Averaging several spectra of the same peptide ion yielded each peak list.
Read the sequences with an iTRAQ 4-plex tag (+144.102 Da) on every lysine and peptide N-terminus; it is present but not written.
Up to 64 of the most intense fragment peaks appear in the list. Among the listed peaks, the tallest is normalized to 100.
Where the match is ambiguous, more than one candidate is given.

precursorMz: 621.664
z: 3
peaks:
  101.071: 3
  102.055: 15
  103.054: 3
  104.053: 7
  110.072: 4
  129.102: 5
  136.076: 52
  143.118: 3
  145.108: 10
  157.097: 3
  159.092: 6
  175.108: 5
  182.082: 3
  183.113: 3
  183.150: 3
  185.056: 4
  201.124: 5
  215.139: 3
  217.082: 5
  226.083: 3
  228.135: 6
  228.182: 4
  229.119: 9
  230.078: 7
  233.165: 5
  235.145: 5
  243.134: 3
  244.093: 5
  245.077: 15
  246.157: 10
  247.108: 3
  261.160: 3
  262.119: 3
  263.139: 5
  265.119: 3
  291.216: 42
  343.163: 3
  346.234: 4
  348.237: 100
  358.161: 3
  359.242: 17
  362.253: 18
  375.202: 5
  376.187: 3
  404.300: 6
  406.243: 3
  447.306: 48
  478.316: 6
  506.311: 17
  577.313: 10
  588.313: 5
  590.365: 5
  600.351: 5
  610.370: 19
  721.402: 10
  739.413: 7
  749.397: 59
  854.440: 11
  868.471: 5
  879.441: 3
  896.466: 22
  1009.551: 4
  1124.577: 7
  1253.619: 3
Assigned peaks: 348.237 (y2), 749.397 (b5), 136.076 (imm Y), 447.306 (y3), 291.216 (y1), 896.466 (b6), 610.370 (y4), 506.311 (b3), 359.242 (b2), 102.055 (imm E), 245.077 (internal DE), 854.440 (y6), 721.402 (y5-H2O), 145.108 (whole tag), 246.157 (b1), 229.119 (internal LD), 1124.577 (b8), 739.413 (y5), 478.316 (a3), 129.102 (internal VG-CO), 235.145 (internal YV-CO), 244.093 (internal NE), 201.124 (internal LD-CO), 263.139 (internal YV), 233.165 (internal IF-CO), 868.471 (a6), 375.202 (internal IFN), 217.082 (internal DE-CO), 1009.551 (b7), 262.119 (internal FN), 1253.619 (b9), 376.187 (internal FLD), 226.083 (internal NE-H2O), 157.097 (internal VG), 261.160 (internal IF), 358.161 (internal LDE), 879.441 (b6-NH3)
Best match: TIFNEFLDEYVGK
Match confidence: 99%
Other candidates: none close
Elemental formula: C82[13C]6H131N17[15N]2O25
Monoisotopic mass: 1861.9706 Da
Explained intensity: 81%
Bond coverage: 11 of 12
Order not fixed by the main ion series: N4-E5

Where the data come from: The biological material was derived from Plasmodium falciparum. Dissociation method: HCD.